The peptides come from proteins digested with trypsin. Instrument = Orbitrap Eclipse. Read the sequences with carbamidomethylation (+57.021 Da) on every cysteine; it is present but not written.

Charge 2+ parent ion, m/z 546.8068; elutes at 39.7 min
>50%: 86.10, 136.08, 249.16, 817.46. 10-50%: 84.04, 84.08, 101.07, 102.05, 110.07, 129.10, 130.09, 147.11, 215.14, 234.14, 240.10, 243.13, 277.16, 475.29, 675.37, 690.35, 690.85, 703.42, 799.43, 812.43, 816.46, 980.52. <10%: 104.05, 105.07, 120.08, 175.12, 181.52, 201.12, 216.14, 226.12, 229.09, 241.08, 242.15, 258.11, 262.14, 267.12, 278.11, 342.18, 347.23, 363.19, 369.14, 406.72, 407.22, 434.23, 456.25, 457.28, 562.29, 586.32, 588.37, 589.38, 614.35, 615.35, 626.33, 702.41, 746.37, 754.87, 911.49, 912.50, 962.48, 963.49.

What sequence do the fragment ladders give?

Neutral mass 1091.599 Da (precursor m/z 546.8068, 2+).

y ladder (C-terminus first), start = water + proton (19.018):
y1 147.11: +128.09 = K
y2 234.14: +87.03 = S
y3 347.23: +113.09 = L/I
y4 475.29: +128.06 = Q
y5 588.37: +113.08 = L/I
y6 702.41: +114.04 = N
y7 816.46: +114.05 = N
MH+ - last y ion: 276.15 = a gap consistent with L/I + Y

Reading from the N-terminal end, the b series starts at a proton (1.007):
b2 277.16: +276.15 = a gap consistent with L/I + Y
b? 746.37: +469.21 = a gap, left open
Spacing between the final b ion and MH+ minus water: 328.23 = a gap, left open

What the steps support is {276.15}NNLQLSK; they leave the rest open. Any L could be I.

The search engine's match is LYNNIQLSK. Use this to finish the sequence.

- LY: calculated 276.147, observed 276.15
Peptide mass: 1091.598 Da (calculated).

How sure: 99%
Annotation: imm Q-NH3 (84.04) | imm K-NH3 (84.08) | imm L/I (86.10) | imm Q (101.07) | y1-H2O+ (129.10) | y1-NH3+ (130.09) | imm Y (136.08) | y1+ (147.11) | int LS (201.12) | int NN (229.09) | y2+ (234.14) | int IQ (242.15) | a2+ (249.16) | b2+ (277.16) | int YN (278.11) | int NNI (342.18) | y3+ (347.23) | y4-H2O+ (457.28) | y4+ (475.29) | y5+ (588.37) | y6+ (702.41) | b6+ (746.37) | y7-NH3+ (799.43) | y7+ (816.46)